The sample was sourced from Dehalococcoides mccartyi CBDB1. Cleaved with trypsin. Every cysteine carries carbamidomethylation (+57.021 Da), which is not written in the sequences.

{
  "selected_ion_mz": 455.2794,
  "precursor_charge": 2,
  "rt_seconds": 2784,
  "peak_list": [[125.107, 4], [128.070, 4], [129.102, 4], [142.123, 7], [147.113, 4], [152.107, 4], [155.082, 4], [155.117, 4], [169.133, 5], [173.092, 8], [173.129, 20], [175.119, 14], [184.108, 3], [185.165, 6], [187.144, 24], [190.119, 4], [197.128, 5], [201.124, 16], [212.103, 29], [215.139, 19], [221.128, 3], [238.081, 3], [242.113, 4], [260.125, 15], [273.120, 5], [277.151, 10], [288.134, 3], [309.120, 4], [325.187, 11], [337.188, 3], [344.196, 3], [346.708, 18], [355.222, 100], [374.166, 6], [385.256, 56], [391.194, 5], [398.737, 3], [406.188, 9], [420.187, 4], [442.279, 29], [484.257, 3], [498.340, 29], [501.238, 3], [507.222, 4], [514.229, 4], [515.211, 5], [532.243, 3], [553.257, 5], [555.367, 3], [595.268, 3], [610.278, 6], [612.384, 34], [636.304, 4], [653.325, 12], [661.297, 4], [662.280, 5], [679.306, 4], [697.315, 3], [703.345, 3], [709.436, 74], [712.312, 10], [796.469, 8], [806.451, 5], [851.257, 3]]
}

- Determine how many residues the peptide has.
  Length: 8 residues.

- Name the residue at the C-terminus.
  Residue: arginine (R).

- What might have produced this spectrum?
  LSPNIPLR, probability 99%

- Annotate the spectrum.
  175.119 = y1 | 385.256 = y3 | 498.340 = y4 | 612.384 = y5 | 709.436 = y6 | 355.222 = y6++ | 796.469 = y7 | 398.737 = y7++ | 201.124 = b2 | 346.708 = y6-NH3++ | 173.129 = a2 | 184.108 = int PN-CO | 212.103 = int PN | 325.187 = int PNI

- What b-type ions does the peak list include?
  b2.

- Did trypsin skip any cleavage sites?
  The peptide contains none.